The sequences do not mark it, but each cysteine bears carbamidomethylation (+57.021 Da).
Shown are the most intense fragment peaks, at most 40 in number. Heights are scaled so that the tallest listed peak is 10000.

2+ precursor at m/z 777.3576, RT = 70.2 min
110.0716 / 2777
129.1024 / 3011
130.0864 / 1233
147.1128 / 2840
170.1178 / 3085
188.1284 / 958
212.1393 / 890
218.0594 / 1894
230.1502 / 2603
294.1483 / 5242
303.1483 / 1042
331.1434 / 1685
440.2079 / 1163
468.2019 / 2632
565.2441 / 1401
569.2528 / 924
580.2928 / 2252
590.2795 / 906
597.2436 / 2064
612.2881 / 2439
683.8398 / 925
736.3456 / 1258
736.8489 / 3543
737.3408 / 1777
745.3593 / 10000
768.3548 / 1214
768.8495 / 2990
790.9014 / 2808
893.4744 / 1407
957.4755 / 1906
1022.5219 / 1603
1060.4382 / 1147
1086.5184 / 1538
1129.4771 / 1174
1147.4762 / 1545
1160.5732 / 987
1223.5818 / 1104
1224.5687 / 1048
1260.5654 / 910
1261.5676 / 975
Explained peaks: 745.3593: p-CH4SO++, 294.1483: y2, 129.1024: y1-H2O, 768.8495: p-NH3++, 147.1128: y1, 110.0716: immonium H, 468.2019: b4, 230.1502: y2-CH4SO, 612.2881: y10++, 580.2928: y10-CH4SO++, 597.2436: b5, 957.4755: y8, 218.0594: b2, 331.1434: b3, 1022.5219: y9-CH4SO, 1147.4762: b10, 1086.5184: y9, 893.4744: y8-CH4SO, 565.2441: b10-H2O++, 130.0864: y1-NH3, 768.3548: p-H2O++, 1129.4771: b10-H2O, 440.2079: a4, 1060.4382: b9, 1223.5818: y10, 303.1483: a3, 1261.5676: b11 iso1, 569.2528: a5, 1260.5654: b11
Candidate: CGIHETTFNSIM[Oxidation]K (secure, 99%)
Chemical formula: C65H104N18O22S2 | Calculated mass: 1552.7014 Da | Precursor error: -0.5 ppm | Matched intensity: 78% | Bond coverage: 8 of 12 | Measured neutral mass: 1552.701 Da | Order not shown by the fragments: C1-G2, T6-N9

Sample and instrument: The origin of the sample is Homo sapiens. The sample: method: Q Exactive, LC-MS/MS. Fragment ions were generated by HCD.